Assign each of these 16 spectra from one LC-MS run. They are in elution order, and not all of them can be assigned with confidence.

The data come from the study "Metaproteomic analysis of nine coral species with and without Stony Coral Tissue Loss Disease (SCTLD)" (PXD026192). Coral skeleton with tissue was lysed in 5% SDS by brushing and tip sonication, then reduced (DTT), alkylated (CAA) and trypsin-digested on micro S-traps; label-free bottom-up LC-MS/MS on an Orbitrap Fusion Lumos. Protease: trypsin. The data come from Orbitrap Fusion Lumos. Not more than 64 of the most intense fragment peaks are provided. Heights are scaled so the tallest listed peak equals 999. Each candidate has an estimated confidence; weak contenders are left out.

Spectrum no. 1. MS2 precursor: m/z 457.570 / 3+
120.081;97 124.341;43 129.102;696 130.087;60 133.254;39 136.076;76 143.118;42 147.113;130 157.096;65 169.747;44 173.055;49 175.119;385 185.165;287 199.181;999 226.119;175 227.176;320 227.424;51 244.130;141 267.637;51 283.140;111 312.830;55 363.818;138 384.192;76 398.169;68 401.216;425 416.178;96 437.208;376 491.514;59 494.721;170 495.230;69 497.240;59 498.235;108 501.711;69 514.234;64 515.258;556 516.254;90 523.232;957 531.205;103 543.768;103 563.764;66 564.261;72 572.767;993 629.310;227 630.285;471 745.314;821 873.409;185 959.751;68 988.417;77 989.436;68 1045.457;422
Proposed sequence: ILVGN(deam)KNDDPER, probability 95%
Calculated mass: 1369.6838 Da; Intensity explained: 69%; Precursor neutral mass: 1369.688 Da; Order taken from the database: N7-D9, P10-E11
Interpreted peaks: 129.102: internal VG-CO, 157.096: internal VG, 173.055: internal GN(deam), 175.119: y1, 199.181: a2, 227.176: b2, 244.130: internal N(deam)K, 384.192: y3-NH3, 401.216: y3, 437.208: y7++, 494.721: y8++, 498.235: y4-H2O, 523.232: y9++, 563.764: y10-H2O++, 564.261: y10-H2O++ isotope, 572.767: y10++, 629.310: y11++, 745.314: y6, 873.409: y7, 1045.457: y9

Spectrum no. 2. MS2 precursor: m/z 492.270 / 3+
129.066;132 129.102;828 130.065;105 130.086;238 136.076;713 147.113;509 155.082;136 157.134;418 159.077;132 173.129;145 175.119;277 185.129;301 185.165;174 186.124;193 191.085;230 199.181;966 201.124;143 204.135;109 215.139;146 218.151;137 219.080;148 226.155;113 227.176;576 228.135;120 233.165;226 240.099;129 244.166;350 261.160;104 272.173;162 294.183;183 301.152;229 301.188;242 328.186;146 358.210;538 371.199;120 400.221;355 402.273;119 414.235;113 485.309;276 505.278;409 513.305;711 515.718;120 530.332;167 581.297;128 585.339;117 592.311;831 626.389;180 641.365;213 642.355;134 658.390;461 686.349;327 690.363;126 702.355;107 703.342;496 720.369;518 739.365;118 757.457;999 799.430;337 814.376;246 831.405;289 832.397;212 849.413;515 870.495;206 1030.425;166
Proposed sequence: GKN(deam)VIIEQSFGGPK, probability 98%
Calculated mass: 1473.7827 Da; Intensity explained: 44%; Precursor neutral mass: 1473.788 Da; Order taken from the database: G1-K2
Interpreted peaks: 129.102: y1-H2O, 130.086: y1-NH3, 147.113: y1, 186.124: b2, 226.155: y2-H2O, 244.166: y2, 301.152: b3, 301.188: y3, 328.186: internal N(deam)VI, 358.210: y4, 400.221: b4, 485.309: a5, 505.278: y5, 513.305: b5, 592.311: y6, 626.389: b6, 702.355: y7-H2O, 703.342: y7-NH3, 720.369: y7, 831.405: y8-H2O, 849.413: y8

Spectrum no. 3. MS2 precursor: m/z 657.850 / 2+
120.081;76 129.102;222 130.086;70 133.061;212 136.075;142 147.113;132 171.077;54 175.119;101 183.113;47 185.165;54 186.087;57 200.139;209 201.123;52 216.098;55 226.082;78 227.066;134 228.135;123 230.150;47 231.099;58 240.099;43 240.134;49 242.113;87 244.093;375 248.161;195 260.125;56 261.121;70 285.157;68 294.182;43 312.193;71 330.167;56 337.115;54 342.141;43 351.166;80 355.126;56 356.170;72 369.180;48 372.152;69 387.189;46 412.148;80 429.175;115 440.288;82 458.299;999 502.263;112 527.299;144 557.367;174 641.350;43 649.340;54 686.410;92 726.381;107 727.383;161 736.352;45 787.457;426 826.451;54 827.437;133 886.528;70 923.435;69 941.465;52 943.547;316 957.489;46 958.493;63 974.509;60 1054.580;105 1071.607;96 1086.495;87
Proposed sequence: N(deam)QQGVTEVPLTK, probability 80% / NQ(deam)QGVTEVPLTK, probability 15%
The site of the modification is ambiguous.
Precursor neutral mass: 1313.685 Da
Interpreted peaks for the leading candidate: 129.102: y1-H2O, 130.086: y1-NH3, 147.113: y1, 183.113: internal VT-H2O, 186.087: internal QG, 201.123: internal VT, 216.098: a2, 226.082: b2-H2O, 227.066: b2-NH3, 230.150: y2-H2O, 231.099: internal TE, 244.093: b2, 248.161: y2, 285.157: internal QGV, 294.182: internal PLT-H2O, 312.193: internal PLT, 330.167: internal VTE, 355.126: b3-NH3, 372.152: b3, 387.189: internal GVTE, 412.148: b4-NH3, 429.175: b4, 440.288: y4-H2O, 458.299: y4, 527.299: y10-H2O++, 557.367: y5, 649.340: precursor-NH3++, 686.410: y6, 787.457: y7, 886.528: y8, 943.547: y9, 1054.580: y10-NH3, 1071.607: y10

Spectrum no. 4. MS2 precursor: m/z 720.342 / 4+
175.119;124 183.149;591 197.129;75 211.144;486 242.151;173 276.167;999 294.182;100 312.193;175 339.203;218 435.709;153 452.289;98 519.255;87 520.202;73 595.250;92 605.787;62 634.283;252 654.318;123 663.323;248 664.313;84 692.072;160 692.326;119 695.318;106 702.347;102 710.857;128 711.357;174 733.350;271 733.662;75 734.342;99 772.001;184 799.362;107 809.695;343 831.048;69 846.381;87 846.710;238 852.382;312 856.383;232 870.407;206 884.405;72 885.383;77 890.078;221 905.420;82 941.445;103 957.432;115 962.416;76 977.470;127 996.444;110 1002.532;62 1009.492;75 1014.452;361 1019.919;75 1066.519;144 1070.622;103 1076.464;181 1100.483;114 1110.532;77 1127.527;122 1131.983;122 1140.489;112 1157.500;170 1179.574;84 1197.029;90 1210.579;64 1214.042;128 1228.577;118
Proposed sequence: LPLQIEDASRPETDDEQAHVN(deam)QDTR, probability 98%
Calculated mass: 2877.3377 Da; Intensity explained: 52%; Precursor neutral mass: 2877.339 Da; Order taken from the database: E6-Q17, Q22-D23
Interpreted peaks: 175.119: y1, 183.149: a2, 211.144: b2, 242.151: internal LQ, 276.167: y2, 339.203: internal PLQ, 435.709: y7++, 452.289: b4, 519.255: y4, 634.283: y5, 692.072: y24++++, 692.326: y24++++ isotope, 733.350: y6, 772.001: y20+++, 809.695: y21+++, 852.382: y22+++, 870.407: y7, 890.078: y23+++, 941.445: y8, 1157.500: y20++, 1214.042: y21++

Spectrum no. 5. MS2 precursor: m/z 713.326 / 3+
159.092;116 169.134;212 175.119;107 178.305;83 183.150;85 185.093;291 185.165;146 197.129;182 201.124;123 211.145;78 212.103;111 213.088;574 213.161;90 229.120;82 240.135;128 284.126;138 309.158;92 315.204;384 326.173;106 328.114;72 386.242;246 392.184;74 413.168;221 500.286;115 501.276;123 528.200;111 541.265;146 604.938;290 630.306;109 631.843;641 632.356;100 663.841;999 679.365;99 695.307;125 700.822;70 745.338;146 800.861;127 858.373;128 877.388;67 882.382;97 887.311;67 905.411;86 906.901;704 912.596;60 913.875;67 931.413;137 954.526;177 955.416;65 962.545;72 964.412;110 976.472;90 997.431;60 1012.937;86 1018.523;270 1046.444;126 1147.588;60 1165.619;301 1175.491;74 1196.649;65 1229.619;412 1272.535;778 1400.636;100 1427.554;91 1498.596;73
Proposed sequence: unassigned
Precursor neutral mass: 2136.956 Da

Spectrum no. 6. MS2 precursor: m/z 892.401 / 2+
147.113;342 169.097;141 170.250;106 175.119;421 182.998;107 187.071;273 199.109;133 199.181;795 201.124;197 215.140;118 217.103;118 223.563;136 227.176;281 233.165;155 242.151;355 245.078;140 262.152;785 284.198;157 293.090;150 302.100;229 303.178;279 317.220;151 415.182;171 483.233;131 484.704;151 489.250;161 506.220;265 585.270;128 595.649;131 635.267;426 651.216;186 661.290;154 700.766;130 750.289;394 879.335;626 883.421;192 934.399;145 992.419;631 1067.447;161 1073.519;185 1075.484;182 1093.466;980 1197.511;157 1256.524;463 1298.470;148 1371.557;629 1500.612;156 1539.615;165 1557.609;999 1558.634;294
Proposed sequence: ILGEN(deam)YTIEDEEDSR, probability 99%
Calculated mass: 1782.7796 Da; Intensity explained: 65%; Precursor neutral mass: 1782.787 Da; Order taken from the database: E12-D13
Interpreted peaks: 175.119: y1, 187.071: internal GE, 199.181: a2, 215.140: internal TI, 227.176: b2, 245.078: internal EN(deam), 262.152: y2, 284.198: b3, 302.100: internal GEN(deam), 415.182: internal LGEN(deam), 506.220: y4, 635.267: y5, 750.289: y6, 879.335: y7, 992.419: y8, 1093.466: y9, 1256.524: y10, 1371.557: y11, 1500.612: y12, 1539.615: y13-H2O, 1557.609: y13

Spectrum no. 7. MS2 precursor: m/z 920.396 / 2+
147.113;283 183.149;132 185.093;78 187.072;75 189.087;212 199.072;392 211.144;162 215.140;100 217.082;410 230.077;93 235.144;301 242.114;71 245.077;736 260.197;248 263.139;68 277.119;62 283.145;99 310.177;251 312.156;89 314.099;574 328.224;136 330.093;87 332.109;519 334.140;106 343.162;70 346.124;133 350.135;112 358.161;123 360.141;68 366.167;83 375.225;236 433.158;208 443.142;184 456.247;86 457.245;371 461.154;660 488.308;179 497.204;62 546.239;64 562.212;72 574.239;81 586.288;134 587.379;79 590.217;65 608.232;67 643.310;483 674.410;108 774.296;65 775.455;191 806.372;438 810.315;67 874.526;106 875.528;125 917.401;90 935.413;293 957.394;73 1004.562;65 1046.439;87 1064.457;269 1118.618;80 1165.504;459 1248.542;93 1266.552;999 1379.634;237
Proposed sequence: N(deam)TDEITSEEYAEFYK, probability 98%
Calculated mass: 1838.7734 Da; Intensity explained: 57%; Precursor neutral mass: 1838.777 Da; Order taken from the database: N1-T2, S7-A11
Interpreted peaks: 147.113: y1, 189.087: a2, 199.072: b2-H2O, 215.140: internal IT, 217.082: b2, 245.077: internal DE, 277.119: internal EF, 310.177: y2, 314.099: b3-H2O, 332.109: b3, 346.124: internal TDE, 358.161: internal DEI, 433.158: a4, 443.142: b4-H2O, 457.245: y3, 461.154: b4, 546.239: a5, 574.239: b5, 586.288: y4, 1165.504: y9, 1248.542: y10-H2O, 1266.552: y10, 1379.634: y11

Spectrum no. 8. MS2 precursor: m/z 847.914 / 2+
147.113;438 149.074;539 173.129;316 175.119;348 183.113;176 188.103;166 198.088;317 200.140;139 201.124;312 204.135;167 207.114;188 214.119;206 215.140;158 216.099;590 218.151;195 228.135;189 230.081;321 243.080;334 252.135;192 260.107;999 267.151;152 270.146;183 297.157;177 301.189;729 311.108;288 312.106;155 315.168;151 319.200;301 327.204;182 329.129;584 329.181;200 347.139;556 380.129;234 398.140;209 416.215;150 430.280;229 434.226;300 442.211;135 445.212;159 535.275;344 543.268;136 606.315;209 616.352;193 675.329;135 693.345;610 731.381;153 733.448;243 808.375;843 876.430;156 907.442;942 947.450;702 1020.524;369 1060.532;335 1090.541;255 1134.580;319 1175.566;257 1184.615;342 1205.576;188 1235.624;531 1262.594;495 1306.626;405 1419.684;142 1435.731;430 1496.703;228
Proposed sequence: no peptide assigned
Precursor neutral mass: 1693.813 Da

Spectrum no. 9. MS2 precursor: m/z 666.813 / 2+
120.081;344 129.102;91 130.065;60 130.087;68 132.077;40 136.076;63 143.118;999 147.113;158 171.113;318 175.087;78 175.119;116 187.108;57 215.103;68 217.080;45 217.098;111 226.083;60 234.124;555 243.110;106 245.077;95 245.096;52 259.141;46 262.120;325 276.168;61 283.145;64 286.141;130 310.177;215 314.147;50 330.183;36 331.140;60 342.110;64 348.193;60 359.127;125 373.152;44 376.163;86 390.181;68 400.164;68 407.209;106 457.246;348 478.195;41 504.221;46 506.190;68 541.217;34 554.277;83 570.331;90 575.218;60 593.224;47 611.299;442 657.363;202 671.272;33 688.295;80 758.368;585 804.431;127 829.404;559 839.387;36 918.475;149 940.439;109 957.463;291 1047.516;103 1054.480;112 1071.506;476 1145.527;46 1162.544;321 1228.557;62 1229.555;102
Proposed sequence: NFNQAFGFMSR(me), probability 65%
Precursor neutral mass: 1331.611 Da
Interpreted peaks: 120.081: imm(F), 234.124: a2, 243.110: internal NQ, 245.096: b2-NH3, 259.141: y2-NH3, 262.120: b2, 276.168: y2, 314.147: internal NQA, 376.163: b3, 390.181: y3-NH3, 407.209: y3, 504.221: b4, 554.277: y4, 611.299: y5, 758.368: y6, 829.404: y7, 940.439: y8-NH3, 957.463: y8, 1054.480: y9-NH3, 1071.506: y9

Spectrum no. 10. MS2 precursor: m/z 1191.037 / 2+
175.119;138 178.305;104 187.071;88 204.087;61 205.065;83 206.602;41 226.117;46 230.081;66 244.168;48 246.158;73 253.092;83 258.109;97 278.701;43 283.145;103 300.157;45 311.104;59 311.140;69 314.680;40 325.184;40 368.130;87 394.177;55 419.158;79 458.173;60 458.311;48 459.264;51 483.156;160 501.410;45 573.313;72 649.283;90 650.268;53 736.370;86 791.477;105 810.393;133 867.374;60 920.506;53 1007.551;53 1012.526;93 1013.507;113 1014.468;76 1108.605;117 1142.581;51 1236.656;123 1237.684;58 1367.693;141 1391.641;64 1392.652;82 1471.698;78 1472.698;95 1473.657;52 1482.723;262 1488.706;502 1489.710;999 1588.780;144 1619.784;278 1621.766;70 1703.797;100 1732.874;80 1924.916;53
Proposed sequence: FYM(ox)GYN(deam)VPSYEYLYNLGNR as its M+1 isotope, probability 85%
Calculated mass: 2379.0518 Da; Intensity explained: 43%; Precursor neutral mass: 2380.059 Da (M+1 peak); Order taken from the database: F1-Y2, G4-V7, S9-E11, Y12-L13, L16-N18
Interpreted peaks: 175.119: y1, 283.145: a2, 311.140: b2, 394.177: b3-CH4SO, 458.173: b3, 459.264: y4, 483.156: internal M(ox)GYN(deam), 573.313: y5, 736.370: y6, 1012.526: y8, 1391.641: y11, 1392.652: y11 isotope, 1471.698: y12-NH3, 1472.698: y12-NH3 isotope, 1488.706: y12, 1489.710: y12 isotope

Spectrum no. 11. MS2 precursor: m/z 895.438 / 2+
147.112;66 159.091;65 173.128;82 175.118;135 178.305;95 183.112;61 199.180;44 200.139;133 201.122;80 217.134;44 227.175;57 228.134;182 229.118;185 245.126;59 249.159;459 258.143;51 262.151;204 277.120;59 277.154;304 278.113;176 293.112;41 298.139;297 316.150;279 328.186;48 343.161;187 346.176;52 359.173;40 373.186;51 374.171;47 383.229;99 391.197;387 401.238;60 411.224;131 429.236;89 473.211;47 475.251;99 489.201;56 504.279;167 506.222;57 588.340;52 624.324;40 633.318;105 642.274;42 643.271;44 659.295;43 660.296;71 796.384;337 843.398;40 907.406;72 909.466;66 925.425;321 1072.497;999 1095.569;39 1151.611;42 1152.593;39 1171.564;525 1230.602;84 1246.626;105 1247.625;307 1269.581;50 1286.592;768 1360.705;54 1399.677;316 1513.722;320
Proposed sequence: no reliable match
Precursor neutral mass: 1788.861 Da

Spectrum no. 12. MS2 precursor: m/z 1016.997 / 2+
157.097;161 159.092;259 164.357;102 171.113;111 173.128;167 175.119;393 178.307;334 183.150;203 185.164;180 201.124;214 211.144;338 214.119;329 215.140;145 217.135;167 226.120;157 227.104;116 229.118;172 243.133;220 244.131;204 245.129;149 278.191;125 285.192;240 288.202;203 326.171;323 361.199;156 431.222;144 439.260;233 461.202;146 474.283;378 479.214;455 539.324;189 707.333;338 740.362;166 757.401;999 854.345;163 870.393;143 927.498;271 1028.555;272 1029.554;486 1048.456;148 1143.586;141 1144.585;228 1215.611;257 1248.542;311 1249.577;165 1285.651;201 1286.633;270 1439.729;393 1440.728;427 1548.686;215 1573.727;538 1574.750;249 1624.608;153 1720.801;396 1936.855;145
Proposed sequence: GVGVFGN(deam)DAADTGIPADIWR as its M+1 isotope, probability 85% / GVGVFGNDAADTGIPADIWR as its M+2 isotope, probability 5%
A deamidated peptide is hard to tell from a heavier isotope of the unmodified one.
Calculated mass: 2030.9698 Da; Intensity explained: 31%; Precursor neutral mass: 2031.979 Da (M+1 peak); Order taken from the database: G1-V2, V4-D8, G13-I14, P15-D17
Interpreted peaks for the leading candidate: 157.097: b2, 159.092: imm(W), 175.119: y1, 214.119: b3, 361.199: y2, 474.283: y3, 757.401: y6, 927.498: y8, 1028.555: y9, 1029.554: y9 isotope, 1143.586: y10, 1144.585: y10 isotope, 1285.651: y12

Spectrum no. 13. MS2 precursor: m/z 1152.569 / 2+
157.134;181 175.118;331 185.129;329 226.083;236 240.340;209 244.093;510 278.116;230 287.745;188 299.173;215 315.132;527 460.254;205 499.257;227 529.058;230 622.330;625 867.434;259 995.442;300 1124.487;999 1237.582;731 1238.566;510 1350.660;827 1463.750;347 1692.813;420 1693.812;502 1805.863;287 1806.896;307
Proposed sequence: no peptide assigned
Precursor neutral mass: 2303.123 Da

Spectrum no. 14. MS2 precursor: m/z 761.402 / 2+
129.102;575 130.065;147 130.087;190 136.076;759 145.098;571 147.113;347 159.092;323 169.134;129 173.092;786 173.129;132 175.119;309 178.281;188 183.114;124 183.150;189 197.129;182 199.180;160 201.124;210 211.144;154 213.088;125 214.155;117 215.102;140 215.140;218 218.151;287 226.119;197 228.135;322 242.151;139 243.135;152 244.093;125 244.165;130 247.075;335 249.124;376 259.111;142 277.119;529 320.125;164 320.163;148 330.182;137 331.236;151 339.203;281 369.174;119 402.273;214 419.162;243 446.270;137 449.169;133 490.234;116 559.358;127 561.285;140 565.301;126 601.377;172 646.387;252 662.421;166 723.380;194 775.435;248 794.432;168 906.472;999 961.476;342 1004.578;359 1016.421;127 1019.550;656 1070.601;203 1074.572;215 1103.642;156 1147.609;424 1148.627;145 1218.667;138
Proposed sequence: TAMN(deam)VNDIFLAIAK, probability 98%
Calculated mass: 1520.7909 Da; Intensity explained: 28%; Precursor neutral mass: 1520.789 Da; Order taken from the database: T1-A2, N6-I8, F9-L10
Interpreted peaks: 129.102: y1-H2O, 130.087: y1-NH3, 145.098: a2, 147.113: y1, 173.092: b2, 201.124: y2-NH3, 218.151: y2, 331.236: y3, 402.273: y4, 419.162: b4, 490.234: internal NDIF, 662.421: y6, 1004.578: y9, 1103.642: y10, 1218.667: y11

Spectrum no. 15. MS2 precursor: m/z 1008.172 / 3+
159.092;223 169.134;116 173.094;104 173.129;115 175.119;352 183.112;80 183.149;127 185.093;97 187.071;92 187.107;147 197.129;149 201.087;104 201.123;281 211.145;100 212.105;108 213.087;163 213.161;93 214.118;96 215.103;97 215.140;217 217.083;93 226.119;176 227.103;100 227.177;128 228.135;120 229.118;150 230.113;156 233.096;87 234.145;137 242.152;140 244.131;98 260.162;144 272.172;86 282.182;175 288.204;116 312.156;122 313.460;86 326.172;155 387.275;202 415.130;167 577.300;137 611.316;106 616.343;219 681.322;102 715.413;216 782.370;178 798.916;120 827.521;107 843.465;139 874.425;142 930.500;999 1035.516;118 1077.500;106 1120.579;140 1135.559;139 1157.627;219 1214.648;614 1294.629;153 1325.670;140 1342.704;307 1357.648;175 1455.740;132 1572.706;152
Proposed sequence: EGMDVYDTLLTQAEIQGNISQVNDVIR as its M+1 isotope, probability 90%
Calculated mass: 3020.4761 Da; Intensity explained: 37%; Precursor neutral mass: 3021.494 Da (M+1 peak); Order taken from the database: E1-G2, M3-I15, N18-I19, N23-D24
Interpreted peaks: 175.119: y1, 187.071: b2, 288.204: y2, 387.275: y3, 415.130: b4-H2O, 616.343: y5, 715.413: y6, 843.465: y7, 930.500: y8, 1157.627: y10, 1214.648: y11, 1325.670: y12-NH3, 1342.704: y12

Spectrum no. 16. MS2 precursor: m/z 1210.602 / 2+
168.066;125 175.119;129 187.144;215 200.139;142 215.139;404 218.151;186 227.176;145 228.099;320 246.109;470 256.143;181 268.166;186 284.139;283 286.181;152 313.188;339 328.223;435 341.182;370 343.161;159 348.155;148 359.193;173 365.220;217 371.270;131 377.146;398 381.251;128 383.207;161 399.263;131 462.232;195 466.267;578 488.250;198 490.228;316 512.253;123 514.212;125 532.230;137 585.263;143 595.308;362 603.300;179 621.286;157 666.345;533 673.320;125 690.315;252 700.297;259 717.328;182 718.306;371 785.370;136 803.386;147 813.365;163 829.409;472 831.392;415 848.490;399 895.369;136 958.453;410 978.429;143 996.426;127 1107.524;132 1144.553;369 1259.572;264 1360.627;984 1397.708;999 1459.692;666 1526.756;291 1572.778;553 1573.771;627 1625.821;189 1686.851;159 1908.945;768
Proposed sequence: unassigned
Precursor neutral mass: 2419.189 Da